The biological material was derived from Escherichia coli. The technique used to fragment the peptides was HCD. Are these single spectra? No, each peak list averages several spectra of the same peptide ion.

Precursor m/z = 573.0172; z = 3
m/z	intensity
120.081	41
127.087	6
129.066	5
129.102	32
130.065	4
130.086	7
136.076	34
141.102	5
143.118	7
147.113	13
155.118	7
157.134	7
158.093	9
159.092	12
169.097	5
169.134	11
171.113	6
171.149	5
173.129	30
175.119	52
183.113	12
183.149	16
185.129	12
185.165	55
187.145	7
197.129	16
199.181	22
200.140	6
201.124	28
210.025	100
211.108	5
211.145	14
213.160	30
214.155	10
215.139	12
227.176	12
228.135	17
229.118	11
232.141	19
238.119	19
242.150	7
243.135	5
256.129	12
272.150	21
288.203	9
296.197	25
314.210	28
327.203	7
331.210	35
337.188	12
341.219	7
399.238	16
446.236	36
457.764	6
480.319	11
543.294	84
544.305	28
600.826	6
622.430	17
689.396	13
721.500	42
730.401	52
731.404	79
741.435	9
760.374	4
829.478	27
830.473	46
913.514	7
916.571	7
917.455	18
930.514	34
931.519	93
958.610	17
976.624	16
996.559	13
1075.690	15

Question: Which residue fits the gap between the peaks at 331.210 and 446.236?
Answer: Gap of 115.026 observed, consistent with residue mass 115.027 for asparagine (N) with deamidation.

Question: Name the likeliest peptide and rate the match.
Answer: {"KLLGPIVPGTVVPN[+0.9840]GVR": "99%"}

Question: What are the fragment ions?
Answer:
158.09	y1-NH3
169.13	b3-H2O++
175.12	y1
238.12	internal PGT-H2O
256.13	internal PGT
272.15	y5++
296.20	internal VVP
331.21	y3
446.24	y4
543.29	y5
544.31	y5 isotope
622.43	b6
721.50	b7
741.44	y7
958.61	b10-H2O
976.62	b10
996.56	y10
1075.69	b11

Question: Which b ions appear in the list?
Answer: b6, b7, b10 and b11.